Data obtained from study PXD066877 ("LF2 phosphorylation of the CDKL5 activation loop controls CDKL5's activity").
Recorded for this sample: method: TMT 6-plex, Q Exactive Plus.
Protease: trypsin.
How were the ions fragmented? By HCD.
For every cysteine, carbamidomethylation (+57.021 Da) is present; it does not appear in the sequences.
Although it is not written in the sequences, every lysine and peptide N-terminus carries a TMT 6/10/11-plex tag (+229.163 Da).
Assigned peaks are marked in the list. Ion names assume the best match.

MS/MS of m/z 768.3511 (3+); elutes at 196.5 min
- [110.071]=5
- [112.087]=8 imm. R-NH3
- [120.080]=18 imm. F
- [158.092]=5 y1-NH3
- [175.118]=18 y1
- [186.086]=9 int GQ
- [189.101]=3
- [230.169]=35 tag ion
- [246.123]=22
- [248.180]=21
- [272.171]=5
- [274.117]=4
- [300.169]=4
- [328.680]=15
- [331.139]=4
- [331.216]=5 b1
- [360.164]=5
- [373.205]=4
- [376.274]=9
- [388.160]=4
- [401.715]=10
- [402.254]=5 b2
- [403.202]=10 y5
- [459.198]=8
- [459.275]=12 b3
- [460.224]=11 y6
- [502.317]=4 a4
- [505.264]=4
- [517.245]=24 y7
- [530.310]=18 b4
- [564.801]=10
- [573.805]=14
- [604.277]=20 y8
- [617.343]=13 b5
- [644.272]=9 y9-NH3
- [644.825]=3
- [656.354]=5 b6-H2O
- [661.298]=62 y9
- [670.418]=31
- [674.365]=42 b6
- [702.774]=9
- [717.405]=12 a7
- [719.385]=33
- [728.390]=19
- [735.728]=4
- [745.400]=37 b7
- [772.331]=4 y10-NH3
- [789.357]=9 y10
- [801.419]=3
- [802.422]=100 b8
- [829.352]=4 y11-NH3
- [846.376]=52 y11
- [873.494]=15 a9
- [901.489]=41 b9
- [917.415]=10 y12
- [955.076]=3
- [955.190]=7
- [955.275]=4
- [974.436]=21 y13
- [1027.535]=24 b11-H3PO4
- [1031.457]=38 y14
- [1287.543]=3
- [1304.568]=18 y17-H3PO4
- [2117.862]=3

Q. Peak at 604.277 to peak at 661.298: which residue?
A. Gap of 57.021 observed, consistent with residue mass 57.021 for glycine (G).

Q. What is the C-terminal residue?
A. Arginine, R.

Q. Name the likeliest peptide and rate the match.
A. TAGASGAGVGS[Phospho]FGGAGQGSGGGGGGR - 99%

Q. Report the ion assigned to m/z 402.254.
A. The signal at m/z 402.254 corresponds to b2, namely the first 2 residues (TA), charge 1+.

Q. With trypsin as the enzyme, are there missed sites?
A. None were missed.

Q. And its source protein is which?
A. EF-hand domain-containing protein (CHLRE_01g055428v5, A0A2K3E8C8), residues 302 to 327.

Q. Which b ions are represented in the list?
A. b1, b2, b3, b4, b5, b6, b7, b8 and b9.